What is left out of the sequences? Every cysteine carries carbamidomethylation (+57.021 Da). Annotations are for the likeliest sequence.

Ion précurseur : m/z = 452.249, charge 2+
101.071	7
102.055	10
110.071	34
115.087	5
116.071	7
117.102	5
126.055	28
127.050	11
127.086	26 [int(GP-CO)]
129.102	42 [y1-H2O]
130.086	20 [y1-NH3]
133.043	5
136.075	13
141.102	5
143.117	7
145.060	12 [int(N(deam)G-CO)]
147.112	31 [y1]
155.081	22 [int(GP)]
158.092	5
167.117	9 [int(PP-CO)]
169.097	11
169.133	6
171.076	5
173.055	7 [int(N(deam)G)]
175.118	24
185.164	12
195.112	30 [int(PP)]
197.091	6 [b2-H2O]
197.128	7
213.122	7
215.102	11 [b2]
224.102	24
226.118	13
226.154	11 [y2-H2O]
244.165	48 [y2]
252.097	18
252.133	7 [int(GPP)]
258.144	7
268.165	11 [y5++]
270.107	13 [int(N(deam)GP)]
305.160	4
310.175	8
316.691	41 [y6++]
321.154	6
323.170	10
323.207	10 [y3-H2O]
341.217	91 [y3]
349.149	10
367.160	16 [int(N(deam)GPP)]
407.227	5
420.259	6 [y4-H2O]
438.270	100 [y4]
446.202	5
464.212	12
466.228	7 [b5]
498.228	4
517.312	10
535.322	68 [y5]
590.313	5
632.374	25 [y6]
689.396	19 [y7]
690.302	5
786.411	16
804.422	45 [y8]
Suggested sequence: VN(deam)GPPPPPK (confidence 99%)
PTMs: deamidation on N2 | Chemical formula: C42H66N10O12 | Matched intensity: 66% | Protein: Alpha-1-B glycoprotein like 1 (A1bgl1, F1LYQ4) | Position in protein: 371-379 | Organism: Rattus norvegicus | Neutral mass: 902.483 Da

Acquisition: The sample comes from Rattus norvegicus. Digestion enzyme: trypsin.